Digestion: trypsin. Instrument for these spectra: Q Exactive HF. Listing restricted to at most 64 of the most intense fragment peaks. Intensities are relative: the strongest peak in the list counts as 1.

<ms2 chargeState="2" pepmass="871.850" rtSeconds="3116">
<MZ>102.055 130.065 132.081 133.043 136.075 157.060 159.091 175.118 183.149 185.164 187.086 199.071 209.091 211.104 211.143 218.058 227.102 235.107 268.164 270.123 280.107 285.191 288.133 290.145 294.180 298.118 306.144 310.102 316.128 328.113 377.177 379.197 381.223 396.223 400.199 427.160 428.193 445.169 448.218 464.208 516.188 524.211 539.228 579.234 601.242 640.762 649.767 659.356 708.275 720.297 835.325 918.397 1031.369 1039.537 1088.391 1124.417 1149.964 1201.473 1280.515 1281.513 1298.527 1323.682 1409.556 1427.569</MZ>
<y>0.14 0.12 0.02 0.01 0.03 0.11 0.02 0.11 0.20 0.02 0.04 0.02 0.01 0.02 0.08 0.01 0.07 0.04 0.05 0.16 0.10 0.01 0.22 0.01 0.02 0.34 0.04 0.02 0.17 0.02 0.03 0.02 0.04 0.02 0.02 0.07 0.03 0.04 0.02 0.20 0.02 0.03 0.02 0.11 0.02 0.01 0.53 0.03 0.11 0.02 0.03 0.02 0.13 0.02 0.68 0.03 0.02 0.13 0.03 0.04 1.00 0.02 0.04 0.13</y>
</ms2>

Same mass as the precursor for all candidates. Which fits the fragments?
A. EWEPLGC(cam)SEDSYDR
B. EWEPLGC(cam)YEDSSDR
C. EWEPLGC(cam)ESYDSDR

Answer: B (EWEPLGC(cam)YEDSSDR). The b and y ion matches total 12 for A, 16 for B and 13 for C.

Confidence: 99%
Labelled peaks: {"a1": 102.055, "immonium C(cam)": 133.043, "immonium Y": 136.075, "immonium W": 159.091, "y1": 175.118, "internal PL-CO": 183.149, "internal EP-H2O": 209.091, "internal PL": 211.143, "internal GC(cam)": 218.058, "internal EP": 227.102, "internal PLG": 268.164, "a2": 288.133, "y2": 290.145, "b2-H2O": 298.118, "b2": 316.128, "y3": 377.177, "b3-H2O": 427.160, "internal PLGC(cam)": 428.193, "b3": 445.169, "y4": 464.208, "y8^2": 516.188, "b4-H2O": 524.211, "y5": 579.234, "y10^2": 601.242, "y11-H2O^2": 640.762, "y11^2": 649.767, "y6": 708.275, "internal PLGC(cam)YE": 720.297, "y8": 1031.369, "y9": 1088.391, "y10": 1201.473, "y11-H2O": 1280.515, "y11-H2O M+1": 1281.513, "y11": 1298.527, "y12-H2O": 1409.556, "y12": 1427.569}